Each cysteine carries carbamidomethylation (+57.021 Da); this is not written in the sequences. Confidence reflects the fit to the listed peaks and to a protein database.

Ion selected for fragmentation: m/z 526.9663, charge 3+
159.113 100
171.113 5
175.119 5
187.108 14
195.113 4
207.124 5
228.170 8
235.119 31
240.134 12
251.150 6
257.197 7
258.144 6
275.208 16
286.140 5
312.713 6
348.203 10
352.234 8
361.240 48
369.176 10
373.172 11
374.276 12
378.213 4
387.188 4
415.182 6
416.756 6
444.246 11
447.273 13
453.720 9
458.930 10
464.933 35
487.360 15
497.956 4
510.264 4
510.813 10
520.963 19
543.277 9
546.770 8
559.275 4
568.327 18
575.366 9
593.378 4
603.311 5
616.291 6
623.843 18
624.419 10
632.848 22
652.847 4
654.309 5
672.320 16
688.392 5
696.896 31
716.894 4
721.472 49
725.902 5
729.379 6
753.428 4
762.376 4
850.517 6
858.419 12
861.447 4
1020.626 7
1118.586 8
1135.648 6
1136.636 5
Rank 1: SVKEN[Deamidated]GLEPHLVKK (confidence 0.99)
Molecular formula: C70H119N19O22
Precursor error: -0.4 ppm
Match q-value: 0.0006
Protein: Serine-protein kinase ATM (ATM, Q13315)
Residues: 1179-1192
Species: Homo sapiens
Observed mass: 1577.877 Da
Annotated peaks: {"a2": 159.11, "y6": 721.47, "y6++": 361.24, "y12+++": 464.93, "y12++": 696.90, "internal PH": 235.12, "y11++": 632.85, "parent-H2O+++": 520.96, "y11-H2O++": 623.84, "y10++": 568.33, "y2": 275.21, "y4": 487.36, "b2": 187.11, "internal PHLV": 447.27, "b8": 858.42, "y3": 374.28, "internal KE-H2O": 240.13, "b4": 444.25, "internal KEN[Deamidated]": 373.17, "internal PHL": 348.20, "y9++": 510.81, "y5": 624.42, "internal PHLVK": 575.37, "internal VK": 228.17, "b10++": 546.77, "y9": 1020.63, "y2-H2O": 257.20, "b6": 616.29, "y5++": 312.71, "y7-H2O++": 416.76, "b7": 729.38, "y10": 1135.65, "internal KE": 258.14, "y7": 850.52, "internal EN[Deamidated]GL": 415.18, "internal HL": 251.15, "internal GL": 171.11, "internal PH-CO": 207.12, "b11++": 603.31, "internal N[Deamidated]GL": 286.14, "b13++": 716.89, "b12++": 652.85, "b5": 559.28, "y13+++": 497.96}

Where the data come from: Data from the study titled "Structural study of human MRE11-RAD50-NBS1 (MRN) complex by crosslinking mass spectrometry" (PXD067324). Material from Homo sapiens was analysed. Crosslinking mass spectrometry of purified recombinant human MRE11-RAD50-NBS1 (MRN) complex bound to DNA in the presence of ATM, to support cryo-EM structural models of DNA end sensing. One crosslinked gel sample was injected twice with two stepped collision energy settings. Recorded for this sample: material: purified recombinant MRN complex with ATM and DNA; strain: Expi293F (expression host); treatment: BS3 crosslinking with 80 bp dsDNA, ATP and ATM; extract: in-gel trypsin digest. Cleaved with trypsin. Data were collected on Orbitrap Exploris 480. These are deconvoluted peaks, so an ion of higher charge, the precursor included, can appear at its 1+ m/z.